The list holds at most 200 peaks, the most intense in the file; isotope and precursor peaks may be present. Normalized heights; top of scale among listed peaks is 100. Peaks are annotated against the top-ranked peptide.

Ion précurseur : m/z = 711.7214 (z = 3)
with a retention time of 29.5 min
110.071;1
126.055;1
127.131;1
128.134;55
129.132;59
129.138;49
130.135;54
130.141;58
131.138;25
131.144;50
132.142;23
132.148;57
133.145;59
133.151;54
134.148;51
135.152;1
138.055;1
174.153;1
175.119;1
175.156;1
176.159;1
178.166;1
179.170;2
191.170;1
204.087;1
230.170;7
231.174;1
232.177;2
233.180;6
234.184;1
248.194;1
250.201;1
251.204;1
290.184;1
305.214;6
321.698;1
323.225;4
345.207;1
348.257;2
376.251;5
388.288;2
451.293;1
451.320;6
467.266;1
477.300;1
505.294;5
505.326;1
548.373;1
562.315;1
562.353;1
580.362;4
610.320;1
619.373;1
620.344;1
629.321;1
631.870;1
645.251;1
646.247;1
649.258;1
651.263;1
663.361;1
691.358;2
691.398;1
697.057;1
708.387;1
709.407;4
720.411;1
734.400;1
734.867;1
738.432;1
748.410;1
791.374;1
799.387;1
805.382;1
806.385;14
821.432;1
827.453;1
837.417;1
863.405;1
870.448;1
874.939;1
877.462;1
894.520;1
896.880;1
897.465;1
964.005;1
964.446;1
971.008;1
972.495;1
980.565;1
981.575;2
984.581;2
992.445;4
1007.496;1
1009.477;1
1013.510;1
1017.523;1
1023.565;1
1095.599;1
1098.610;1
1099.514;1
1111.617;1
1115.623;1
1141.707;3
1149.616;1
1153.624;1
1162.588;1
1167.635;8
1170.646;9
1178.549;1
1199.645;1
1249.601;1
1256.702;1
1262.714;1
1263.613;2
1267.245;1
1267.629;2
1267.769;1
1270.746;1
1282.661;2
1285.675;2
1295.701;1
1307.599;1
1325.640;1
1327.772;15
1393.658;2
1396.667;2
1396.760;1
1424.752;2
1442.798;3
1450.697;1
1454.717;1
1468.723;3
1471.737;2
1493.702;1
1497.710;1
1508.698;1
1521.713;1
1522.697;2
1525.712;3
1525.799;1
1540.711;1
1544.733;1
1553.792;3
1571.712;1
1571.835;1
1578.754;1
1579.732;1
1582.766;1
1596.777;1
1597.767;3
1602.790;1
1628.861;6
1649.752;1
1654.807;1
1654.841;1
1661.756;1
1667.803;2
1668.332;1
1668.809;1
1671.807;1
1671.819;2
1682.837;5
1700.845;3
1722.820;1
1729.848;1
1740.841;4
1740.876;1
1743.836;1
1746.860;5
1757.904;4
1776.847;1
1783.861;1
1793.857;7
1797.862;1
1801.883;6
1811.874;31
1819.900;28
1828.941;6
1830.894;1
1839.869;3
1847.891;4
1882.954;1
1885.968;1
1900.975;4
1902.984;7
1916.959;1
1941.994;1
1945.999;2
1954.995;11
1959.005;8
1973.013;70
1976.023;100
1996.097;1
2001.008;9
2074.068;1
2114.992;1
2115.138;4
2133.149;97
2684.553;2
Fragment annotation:
451.320 → y1
580.362 → y2
709.407 → y3
1141.707 → y4
1270.746 → y5
1327.772 → y6
1442.798 → y7
1571.835 → y8
1628.861 → y9
1757.904 → y10
376.251 → b1
505.294 → b2
562.315 → b3
691.358 → b4
806.385 → b5
863.405 → b6
992.445 → b7
1424.752 → b8
1553.792 → b9
1682.837 → b10
562.353 → y2-H2O
691.398 → y3-H2O
1740.876 → y10-NH3
870.448 → y10-H2O++
348.257 → a1
477.300 → a2
663.361 → a4
1396.760 → a8
1525.799 → a9
1654.841 → a10
2133.149 → precursor
305.214 → intact tag
127.131 → tag reporter
128.134 → tag reporter
129.132 → tag reporter
129.138 → tag reporter
130.135 → tag reporter
130.141 → tag reporter
131.138 → tag reporter
131.144 → tag reporter
132.142 → tag reporter
132.148 → tag reporter
133.145 → tag reporter
133.151 → tag reporter
134.148 → tag reporter
135.152 → tag reporter
Potential peptides:
* [TMTpro]-AEGEDGEK[TMTpro]EEK[TMTpro] (confidence 0.99)
Mods: a TMTpro tag on the N-terminus, a TMTpro tag on K8 and a TMTpro tag on K11 | Mass error: +0.2 ppm | Backbone bonds with an ion: 10 of 10 | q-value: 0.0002 | Neutral mass: 2132.142 Da

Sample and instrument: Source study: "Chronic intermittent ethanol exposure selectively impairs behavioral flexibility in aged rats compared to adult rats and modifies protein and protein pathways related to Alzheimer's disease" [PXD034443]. The sample derives from Rattus norvegicus. Sample conditions: material: hippocampus; time: aged (70 weeks old at start); tmt mix: ethanol gavage and water gavage rats; fraction: 12. Protein cleavage by trypsin. Spectra were acquired on Q Exactive HF.